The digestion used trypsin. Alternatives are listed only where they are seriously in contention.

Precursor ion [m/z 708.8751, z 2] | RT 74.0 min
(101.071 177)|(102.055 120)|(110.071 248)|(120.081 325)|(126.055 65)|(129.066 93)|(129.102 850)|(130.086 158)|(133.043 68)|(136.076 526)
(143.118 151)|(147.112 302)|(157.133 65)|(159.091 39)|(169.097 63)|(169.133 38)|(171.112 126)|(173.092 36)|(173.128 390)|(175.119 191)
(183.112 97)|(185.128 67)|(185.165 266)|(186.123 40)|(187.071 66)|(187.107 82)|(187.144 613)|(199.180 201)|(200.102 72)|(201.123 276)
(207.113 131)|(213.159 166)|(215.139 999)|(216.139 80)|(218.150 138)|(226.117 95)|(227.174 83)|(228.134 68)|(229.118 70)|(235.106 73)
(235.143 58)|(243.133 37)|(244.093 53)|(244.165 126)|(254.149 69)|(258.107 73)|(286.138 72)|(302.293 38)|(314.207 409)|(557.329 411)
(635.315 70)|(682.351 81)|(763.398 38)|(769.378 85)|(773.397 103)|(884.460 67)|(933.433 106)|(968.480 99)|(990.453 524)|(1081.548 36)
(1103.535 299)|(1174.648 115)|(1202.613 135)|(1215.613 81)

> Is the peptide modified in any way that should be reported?
Modified: yes (carbamidomethylation on C6).

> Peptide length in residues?
13 residues.

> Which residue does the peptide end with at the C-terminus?
Lysine, K.

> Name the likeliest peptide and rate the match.
TLVLGC(+57.02)TDPEIAK (confidence 0.99)

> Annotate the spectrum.
y(1) = 147.112 | y(2) = 218.150 | y(5) = 557.329 | y(7) = 773.397 | y(8) = 933.433 | y(9) = 990.453 | y(10) = 1103.535 | y(11) = 1202.613 | b(2) = 215.139 | b(3) = 314.207 | y(1)-18 = 129.102 | y(1)-17 = 130.086 | y(2)-17 = 201.123 | a(2) = 187.144 | int(LG-28) = 143.118 | int(IA-28) = 157.133 | int(LG) = 171.112 | int(IA) = 185.128 | int(LV-28) = 185.165 | int(LV) = 213.159 | int(EI) = 243.133 | imm E = 102.055 | imm C(cam) = 133.043

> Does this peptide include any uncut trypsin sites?
No site was missed.

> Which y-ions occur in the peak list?
y1, y2, y5, y7, y8, y9, y10 and y11.

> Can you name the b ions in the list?
b2 and b3.